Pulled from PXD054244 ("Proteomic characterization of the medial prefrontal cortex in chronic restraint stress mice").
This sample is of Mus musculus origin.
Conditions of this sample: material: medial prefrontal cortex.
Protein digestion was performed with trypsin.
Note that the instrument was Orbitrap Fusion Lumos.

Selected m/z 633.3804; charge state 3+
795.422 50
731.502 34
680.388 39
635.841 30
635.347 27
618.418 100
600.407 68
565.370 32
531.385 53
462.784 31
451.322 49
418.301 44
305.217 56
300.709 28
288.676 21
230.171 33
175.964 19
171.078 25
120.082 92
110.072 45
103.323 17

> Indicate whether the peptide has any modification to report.
Yes. Modification entry: a TMTpro tag on the N-terminus and a TMTpro tag on K12.

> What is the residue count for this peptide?
Its length is 12 residues.

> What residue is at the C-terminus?
Lysine, written K.

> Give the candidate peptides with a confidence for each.
(tmtpro)-LISLTSALDDNK(tmtpro), probability 99%

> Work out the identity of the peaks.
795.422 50 [y4+]
731.502 34 [b4+]
680.388 39 [y3+]
635.841 30 [?]
635.347 27 [?]
618.418 100 [b3+]
600.407 68 [b3-H2O+]
565.370 32 [y2+]
531.385 53 [b2+]
462.784 31 [?]
451.322 49 [y1+]
418.301 44 [b1+]
305.217 56 [tag ion]
300.709 28 [?]
288.676 21 [?]
230.171 33 [?]
175.964 19 [?]
171.078 25 [?]
120.082 92 [?]
110.072 45 [?]
103.323 17 [?]

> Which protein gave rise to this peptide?
Mitochondrial proton/calcium exchanger protein (Letm1, Q9Z2I0), residues 667 to 678.